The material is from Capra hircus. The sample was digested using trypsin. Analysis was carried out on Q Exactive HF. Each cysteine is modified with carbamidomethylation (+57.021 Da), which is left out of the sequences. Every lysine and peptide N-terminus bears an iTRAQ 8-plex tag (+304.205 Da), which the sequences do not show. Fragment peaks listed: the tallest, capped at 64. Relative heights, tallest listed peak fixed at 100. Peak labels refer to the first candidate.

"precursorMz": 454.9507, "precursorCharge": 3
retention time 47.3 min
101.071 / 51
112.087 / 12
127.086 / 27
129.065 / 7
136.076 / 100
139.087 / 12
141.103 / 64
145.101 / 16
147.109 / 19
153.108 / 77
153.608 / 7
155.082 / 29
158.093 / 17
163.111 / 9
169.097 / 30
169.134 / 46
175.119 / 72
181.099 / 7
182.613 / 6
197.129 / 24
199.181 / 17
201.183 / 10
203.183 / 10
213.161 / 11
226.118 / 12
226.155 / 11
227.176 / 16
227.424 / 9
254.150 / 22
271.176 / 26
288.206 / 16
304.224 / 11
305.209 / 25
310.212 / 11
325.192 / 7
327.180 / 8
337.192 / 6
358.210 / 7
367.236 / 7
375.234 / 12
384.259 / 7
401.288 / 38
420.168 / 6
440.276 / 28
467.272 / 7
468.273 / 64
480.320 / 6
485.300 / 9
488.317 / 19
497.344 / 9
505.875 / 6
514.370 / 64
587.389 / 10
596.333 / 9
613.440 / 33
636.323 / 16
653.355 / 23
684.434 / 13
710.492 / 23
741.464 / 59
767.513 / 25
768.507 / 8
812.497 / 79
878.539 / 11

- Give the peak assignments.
  101.071 Q immonium | 112.087 R-17 immonium | 136.076 Y immonium | 158.093 y1-17 | 175.119 y1 | 254.150 int GPV | 271.176 y2-17 | 288.206 y2 | 310.212 int PVL | 367.236 int GPVL | 384.259 y7^2+ | 401.288 y3 | 440.276 a1 | 468.273 b1 | 497.344 y4-17 | 514.370 y4 | 596.333 b2 | 613.440 y5 | 636.323 b3-17 | 653.355 b3 | 710.492 y6 | 767.513 y7 | 878.539 y8-17

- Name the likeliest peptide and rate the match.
  1. YQGPVLLIR (prob. 99%)

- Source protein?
  Phosphatidylserine lipase ABHD16A (ABHD16A, A0A8C2XZF4), residues 499 to 507.

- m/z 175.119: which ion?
  The annotation at m/z 175.119 is y1, which stands for the last residue (R), charge 1+.